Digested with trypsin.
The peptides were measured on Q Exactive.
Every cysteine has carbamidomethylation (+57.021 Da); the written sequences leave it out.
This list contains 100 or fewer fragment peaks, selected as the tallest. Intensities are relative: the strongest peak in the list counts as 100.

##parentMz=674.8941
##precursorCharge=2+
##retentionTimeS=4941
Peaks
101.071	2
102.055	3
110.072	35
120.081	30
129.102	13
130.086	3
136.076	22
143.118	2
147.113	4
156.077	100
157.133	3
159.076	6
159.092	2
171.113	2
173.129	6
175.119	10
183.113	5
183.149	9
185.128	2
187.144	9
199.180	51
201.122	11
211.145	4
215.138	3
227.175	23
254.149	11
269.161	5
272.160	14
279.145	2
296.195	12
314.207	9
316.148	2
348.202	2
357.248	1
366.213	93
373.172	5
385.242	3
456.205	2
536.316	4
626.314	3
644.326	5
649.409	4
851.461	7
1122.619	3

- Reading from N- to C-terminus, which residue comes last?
  The residue is histidine (H).

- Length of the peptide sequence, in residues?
  Residues: 13.

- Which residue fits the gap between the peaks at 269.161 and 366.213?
  A residue mass of 97.053, that of proline (P), matches the observed gap of 97.052.

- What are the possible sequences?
  #1 ILSALSDLGIPIH | 99%

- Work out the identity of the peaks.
  110.072 (H immonium) | 143.118 (internal LG-CO) | 156.077 (y1) | 157.133 (internal AL-CO) | 159.076 (internal SA) | 171.113 (internal LG) | 173.129 (internal LS-CO) | 183.113 (internal LS-H2O) | 183.149 (internal IP-CO) | 185.128 (internal AL) | 199.180 (a2) | 201.122 (internal LS) | 211.145 (internal IP) | 227.175 (b2) | 254.149 (internal LSA-H2O) | 269.161 (y2) | 272.160 (internal LSA) | 296.195 (b3-H2O) | 314.207 (b3) | 316.148 (internal LSD) | 348.202 (y3-H2O) | 357.248 (a4) | 366.213 (y3) | 373.172 (internal SDLG) | 385.242 (b4) | 536.316 (y5) | 649.409 (y6) | 851.461 (y8) | 1122.619 (y11)

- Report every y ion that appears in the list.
  y1, y2, y3, y5, y6, y8 and y11.